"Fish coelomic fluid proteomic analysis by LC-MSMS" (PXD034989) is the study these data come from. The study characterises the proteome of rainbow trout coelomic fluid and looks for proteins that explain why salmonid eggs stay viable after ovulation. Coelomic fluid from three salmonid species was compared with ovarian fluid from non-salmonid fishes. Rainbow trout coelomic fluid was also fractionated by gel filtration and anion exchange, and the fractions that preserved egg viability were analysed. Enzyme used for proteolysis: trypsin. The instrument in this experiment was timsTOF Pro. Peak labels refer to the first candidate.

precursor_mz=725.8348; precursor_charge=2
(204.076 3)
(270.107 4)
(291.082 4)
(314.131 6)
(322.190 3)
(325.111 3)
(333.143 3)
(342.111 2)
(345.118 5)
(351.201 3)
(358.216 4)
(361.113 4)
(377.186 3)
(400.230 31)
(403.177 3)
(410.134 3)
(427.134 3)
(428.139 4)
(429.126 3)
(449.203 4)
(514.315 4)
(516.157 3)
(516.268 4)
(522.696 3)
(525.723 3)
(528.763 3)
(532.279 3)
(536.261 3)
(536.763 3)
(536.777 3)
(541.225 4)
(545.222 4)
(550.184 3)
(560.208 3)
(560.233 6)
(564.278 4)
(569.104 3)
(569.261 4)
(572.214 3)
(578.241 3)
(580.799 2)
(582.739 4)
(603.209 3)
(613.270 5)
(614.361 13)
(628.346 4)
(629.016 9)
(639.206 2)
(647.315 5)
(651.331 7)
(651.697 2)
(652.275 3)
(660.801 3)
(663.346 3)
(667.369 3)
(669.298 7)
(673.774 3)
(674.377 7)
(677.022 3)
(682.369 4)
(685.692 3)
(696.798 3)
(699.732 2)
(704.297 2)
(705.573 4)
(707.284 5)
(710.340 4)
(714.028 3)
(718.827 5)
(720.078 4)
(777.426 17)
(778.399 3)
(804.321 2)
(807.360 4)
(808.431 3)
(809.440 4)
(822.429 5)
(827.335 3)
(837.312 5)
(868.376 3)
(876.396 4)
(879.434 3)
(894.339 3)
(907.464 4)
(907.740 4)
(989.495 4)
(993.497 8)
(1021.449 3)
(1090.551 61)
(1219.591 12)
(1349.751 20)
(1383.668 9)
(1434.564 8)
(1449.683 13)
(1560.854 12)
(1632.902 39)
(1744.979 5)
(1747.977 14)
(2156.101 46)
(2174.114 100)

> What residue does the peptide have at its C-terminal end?
R (arginine).

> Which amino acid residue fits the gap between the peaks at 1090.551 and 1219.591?
The distance between the peaks is 129.040, which fits the residue mass of glutamate (E), 129.043.

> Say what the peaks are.
* 400.230 = y(3)
* 614.361 = y(5)
* 777.426 = y(6)
* 993.497 = y(8)
* 1090.551 = y(9)
* 1219.591 = y(10)
* 361.113 = b(3)
* 837.312 = b(7)
* 536.777 = y(9)-18^2
* 204.076 = a(2)
* 314.131 = EPS internal
* 578.241 = PSEYT internal

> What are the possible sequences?
AC(cam)EPSEYTIPQR
Match probability: 0.99

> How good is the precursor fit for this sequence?
The expected m/z is 725.8352, making the error -0.5 ppm.

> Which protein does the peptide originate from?
Hepatocyte growth factor (HGF, A0A674BYE0, Salmo trutta), residues 501 to 512.

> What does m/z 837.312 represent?
The identity of the m/z 837.312 peak is b(7): the first 7 residues (ACEPSEY), charge 1+.

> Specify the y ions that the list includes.
y3, y5, y6, y8, y9 and y10.